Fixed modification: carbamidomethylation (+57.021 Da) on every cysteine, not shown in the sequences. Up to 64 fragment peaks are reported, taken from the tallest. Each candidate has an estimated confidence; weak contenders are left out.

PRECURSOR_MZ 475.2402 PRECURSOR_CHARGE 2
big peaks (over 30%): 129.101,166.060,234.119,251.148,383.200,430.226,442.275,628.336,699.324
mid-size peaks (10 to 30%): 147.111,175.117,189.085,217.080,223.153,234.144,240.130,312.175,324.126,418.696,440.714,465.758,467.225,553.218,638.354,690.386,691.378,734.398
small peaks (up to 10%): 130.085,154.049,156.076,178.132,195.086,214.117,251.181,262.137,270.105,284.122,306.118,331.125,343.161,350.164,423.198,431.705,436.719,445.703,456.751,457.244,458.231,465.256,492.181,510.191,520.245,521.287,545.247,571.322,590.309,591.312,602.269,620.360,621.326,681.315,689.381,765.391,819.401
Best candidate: IHPGDPADK (0.99)
Calculated monoisotopic mass: 948.4665 Da | Matched intensity: 37% | Bonds covered: 7 of 8 | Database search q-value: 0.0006 | Measured neutral mass: 948.466 Da | Residues the ladder does not order: P6-A7
Matched peaks: 699.324 [y7], 251.148 [b2], 430.226 [y4], 129.101 [y1-H2O], 223.153 [a2], 553.218 [int. PGDPAD], 147.111 [y1], 418.696 [y8(2+)], 130.085 [y1-NH3], 262.137 [y2], 270.105 [int. PGD], 284.122 [int. DPA], 681.315 [y7-H2O], 602.269 [y6], 545.247 [y5], 350.164 [y7(2+)], 520.245 [b5]

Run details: Digestion enzyme: trypsin. Which instrument and fragmentation? Orbitrap Exploris 480 and HCD.